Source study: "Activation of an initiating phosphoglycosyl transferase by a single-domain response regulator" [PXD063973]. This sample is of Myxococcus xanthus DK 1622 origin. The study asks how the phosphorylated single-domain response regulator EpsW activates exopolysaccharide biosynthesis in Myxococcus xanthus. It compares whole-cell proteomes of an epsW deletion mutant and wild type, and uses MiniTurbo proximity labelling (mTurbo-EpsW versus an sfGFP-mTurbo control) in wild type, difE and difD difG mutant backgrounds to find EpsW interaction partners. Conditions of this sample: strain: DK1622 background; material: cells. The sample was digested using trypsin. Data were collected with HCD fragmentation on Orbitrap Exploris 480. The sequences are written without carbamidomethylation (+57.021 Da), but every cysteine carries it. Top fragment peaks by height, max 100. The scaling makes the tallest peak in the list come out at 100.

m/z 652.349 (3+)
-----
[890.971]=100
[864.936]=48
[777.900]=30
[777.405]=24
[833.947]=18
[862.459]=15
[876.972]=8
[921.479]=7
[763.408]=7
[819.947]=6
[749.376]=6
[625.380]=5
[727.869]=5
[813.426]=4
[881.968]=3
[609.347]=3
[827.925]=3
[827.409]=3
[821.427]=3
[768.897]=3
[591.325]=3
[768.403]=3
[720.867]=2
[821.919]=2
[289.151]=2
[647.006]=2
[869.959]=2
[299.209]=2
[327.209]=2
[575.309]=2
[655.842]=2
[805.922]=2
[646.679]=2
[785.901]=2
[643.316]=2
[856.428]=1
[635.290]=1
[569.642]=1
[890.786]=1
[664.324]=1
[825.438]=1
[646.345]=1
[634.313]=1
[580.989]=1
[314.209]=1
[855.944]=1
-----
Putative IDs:
1) ILSASRPGGARDEGSVLGGVG: 0.99
Mods: none
Theoretical neutral mass: 1954.0232 Da
Backbone bonds with an ion: 11 of 20
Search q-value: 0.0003
Protein: TIGR00266 family protein (MXAN_0412, Q1DF90)
Protein positions: 237-257
Termini: one end was not made by the enzyme
Order not shown by the fragments: S5-D12, G14-S15, V20-G21
Assigned peaks: 289.151 y(4)+, 785.901 y(17)++, 821.427 y(18)++, 864.936 y(19)++, 921.479 y(20)++, 314.209 b(3)+, 591.325 b(12)++, 655.842 b(13)++, 727.869 b(15)++, 777.405 b(16)++, 833.947 b(17)++, 862.459 b(18)++, 890.971 b(19)++, 856.428 y(19)-NH3++, 768.403 b(16)-H2O++, 768.897 b(16)-NH3++, 825.438 b(17)-NH3++, 881.968 b(19)-H2O++, 646.345 p-H2O+++, 646.679 p-NH3+++, 777.900 b(16)++ iso1